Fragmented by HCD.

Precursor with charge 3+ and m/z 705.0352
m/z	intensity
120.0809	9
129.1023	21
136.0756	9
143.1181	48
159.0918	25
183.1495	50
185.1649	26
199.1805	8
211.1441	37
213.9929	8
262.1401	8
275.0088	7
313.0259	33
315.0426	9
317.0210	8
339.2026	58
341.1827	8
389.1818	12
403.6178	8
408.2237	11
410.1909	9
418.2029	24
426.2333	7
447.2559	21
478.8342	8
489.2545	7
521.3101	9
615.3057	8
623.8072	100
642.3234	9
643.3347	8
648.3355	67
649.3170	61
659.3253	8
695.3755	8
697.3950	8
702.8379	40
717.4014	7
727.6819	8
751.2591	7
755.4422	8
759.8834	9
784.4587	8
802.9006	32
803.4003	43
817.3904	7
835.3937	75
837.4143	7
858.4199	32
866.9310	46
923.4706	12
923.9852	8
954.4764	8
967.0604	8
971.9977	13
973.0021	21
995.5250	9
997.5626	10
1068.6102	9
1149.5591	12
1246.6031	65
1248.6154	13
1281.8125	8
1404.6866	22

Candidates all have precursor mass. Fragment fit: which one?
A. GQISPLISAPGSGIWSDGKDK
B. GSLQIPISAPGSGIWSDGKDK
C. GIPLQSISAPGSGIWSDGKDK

GIPLQSISAPGSGIWSDGKDK, labeled C. Matched b and y ions stand at 11 for A, 11 for B and 15 for C.

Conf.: almost certain, 99%
Fragment annotation: y1-H2O at 129.1023, a2 at 143.1181, imm W at 159.0918, int IP-CO at 183.1495, int IP at 211.1441, y2 at 262.1401, int PLQ at 339.2026, y7^2 at 418.2029, int PLQS at 426.2333, y4 at 447.2559, y12^2 at 623.8072, y19^3 at 648.3355, y6 at 649.3170, y13^2 at 659.3253, y14^2 at 702.8379, y16^2 at 802.9006, y16^2+i at 803.4003, y7-H2O at 817.3904, y7 at 835.3937, y17-NH3^2 at 858.4199, y17^2 at 866.9310, y18^2 at 923.4706, y19^2 at 971.9977, y11 at 1149.5591, y12 at 1246.6031, y14 at 1404.6866